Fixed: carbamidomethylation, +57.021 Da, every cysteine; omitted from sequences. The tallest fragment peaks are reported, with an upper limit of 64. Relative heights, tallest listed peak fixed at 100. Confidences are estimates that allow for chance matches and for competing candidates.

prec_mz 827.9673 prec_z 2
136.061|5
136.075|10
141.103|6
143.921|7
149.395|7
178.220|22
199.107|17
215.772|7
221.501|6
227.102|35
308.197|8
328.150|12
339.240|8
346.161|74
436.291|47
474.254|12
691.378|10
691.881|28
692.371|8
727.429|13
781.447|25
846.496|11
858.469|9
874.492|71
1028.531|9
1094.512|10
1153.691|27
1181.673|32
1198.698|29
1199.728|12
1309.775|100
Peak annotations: y3 346.161, y4 474.254, y7 781.447, b6 727.429, b7 874.492, b10 1181.673, b11 1309.775, y3-H2O 328.150, y12-H2O^2+ 691.378, y12-NH3^2+ 691.881, a7 846.496, a10 1153.691, int(PE-CO) 199.107, int(PE) 227.102, int(PPL) 308.197, int(PLK) 339.240, int(PPLK) 436.291
Best hit: VRFPNLFPPLKPET - high, 90%
PTMs: none | Theoretical neutral mass: 1653.9243 Da | Intensity explained: 78% | Bond coverage: 4 of 13 | From protein: Short-chain dehydrogenase/reductase 3 (DHRS3, O75911) | Residues: 232-245 | Organism: Homo sapiens | Cleavage: one end was not made by the enzyme | Order taken from the database: V1-L6, P8-L10, P12-T14

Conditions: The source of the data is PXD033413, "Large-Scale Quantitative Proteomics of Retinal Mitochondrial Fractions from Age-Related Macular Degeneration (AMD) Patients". Species: Homo sapiens. The proteins were cleaved with trypsin. MS instrument: Orbitrap Fusion Lumos.